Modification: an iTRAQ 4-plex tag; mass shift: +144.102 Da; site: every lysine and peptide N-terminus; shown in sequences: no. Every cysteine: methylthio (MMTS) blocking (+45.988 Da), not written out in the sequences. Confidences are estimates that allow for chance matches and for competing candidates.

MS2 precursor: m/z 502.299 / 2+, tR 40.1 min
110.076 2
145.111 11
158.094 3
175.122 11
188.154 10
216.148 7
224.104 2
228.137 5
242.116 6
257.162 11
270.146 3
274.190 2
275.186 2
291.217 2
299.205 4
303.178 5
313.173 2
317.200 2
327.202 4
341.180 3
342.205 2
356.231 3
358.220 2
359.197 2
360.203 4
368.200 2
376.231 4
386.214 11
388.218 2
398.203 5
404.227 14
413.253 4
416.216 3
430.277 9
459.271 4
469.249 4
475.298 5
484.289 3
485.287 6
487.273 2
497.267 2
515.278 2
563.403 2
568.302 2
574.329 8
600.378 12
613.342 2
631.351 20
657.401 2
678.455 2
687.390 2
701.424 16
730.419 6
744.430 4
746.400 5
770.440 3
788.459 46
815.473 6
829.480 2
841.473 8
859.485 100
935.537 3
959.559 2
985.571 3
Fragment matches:
- y1-NH3, 158.094
- y1, 175.122
- a1, 188.154
- b1, 216.148
- y2-NH3, 257.162
- y2, 274.190
- a2, 275.186
- b2, 303.178
- internal VAGV, 327.202
- y3-NH3, 356.231
- a3, 376.231
- b3-H2O, 386.214
- b3, 404.227
- y4-NH3, 413.253
- y4, 430.277
- y5-NH3, 484.289
- b4-H2O, 485.287
- b5, 574.329
- y6, 600.378
- b6-H2O, 613.342
- b6, 631.351
- y7, 701.424
- b7, 730.419
- y8-H2O, 770.440
- y8, 788.459
- b8, 829.480
Candidate sequences:
  ASTVAGVVR	firm
Modifications: only the fixed ones | Formula: C40[13C]3H78N13[15N]O13 | Backbone bonds with an ion: 7 of 8 | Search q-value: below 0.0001 | Protein's organism: Acidithiobacillus ferrooxidans | Precursor neutral mass: 1002.583 Da

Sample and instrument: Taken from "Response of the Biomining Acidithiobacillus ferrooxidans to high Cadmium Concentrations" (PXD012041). Organism: Acidithiobacillus ferrooxidans ATCC 53993. Sample conditions: strain: ATCC 53993; material: cells; itraq mix: control (114), adapted to 100 mM CdSO4 (115), 60 min shock in 75 mM CdSO4 (116). Digestion was done with trypsin. The data come from TripleTOF 5600.